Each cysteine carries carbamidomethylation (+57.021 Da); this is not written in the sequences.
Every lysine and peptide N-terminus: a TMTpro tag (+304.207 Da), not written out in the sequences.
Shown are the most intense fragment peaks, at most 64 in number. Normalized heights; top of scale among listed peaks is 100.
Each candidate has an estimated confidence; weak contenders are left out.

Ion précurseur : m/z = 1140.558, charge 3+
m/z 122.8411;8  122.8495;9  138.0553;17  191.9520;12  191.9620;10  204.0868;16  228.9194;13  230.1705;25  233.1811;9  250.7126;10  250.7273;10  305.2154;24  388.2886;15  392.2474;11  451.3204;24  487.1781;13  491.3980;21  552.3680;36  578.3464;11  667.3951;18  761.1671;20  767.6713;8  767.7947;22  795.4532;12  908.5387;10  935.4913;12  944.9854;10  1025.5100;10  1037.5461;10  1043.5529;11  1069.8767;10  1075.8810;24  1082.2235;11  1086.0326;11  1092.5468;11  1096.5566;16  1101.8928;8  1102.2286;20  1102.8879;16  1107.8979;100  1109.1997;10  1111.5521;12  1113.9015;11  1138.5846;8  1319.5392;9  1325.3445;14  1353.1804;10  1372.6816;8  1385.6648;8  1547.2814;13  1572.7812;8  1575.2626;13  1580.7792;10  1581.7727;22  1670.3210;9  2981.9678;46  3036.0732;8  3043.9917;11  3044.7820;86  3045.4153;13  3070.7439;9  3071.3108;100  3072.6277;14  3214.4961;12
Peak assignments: 451.3204 [y1], 552.3680 [y2], 667.3951 [y3], 795.4532 [y4], 908.5387 [y5], 392.2474 [b1], 578.3464 [b3], 1025.5100 [b8], 1138.5846 [b9], 1092.5468 [y14-H3PO4 2+], 1372.6816 [y20-H3PO4 2+], 935.4913 [b13-H3PO4 2+], 1086.0326 [b16-H3PO4 2+], 1385.6648 [b21-H3PO4 2+], 1107.8979 [p-H3PO4 3+], 305.2154 [cleaved tag]
Proposed peptide: SVSSGSSEIKS(ph)DDEGDENLQDTK
Match probability: 0.98
Next best: none found
Calculated mass: 3418.6446 Da
Share of listed intensity explained: 28%
Cleavages seen: 9 of 22
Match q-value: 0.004
Protein's organism: Mus musculus
Observed mass: 3418.652 Da
Order not shown by the fragments: V2-S3, S4-E8, K10-N18

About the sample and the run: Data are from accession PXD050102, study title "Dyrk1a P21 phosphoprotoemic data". Sample: Mus musculus. Sample details: material: whole brain; time: postnatal day 21; extract: phosphopeptide immunoaffinity enrichment. Proteins were cut into peptides with trypsin. Measured on Orbitrap Fusion (HCD).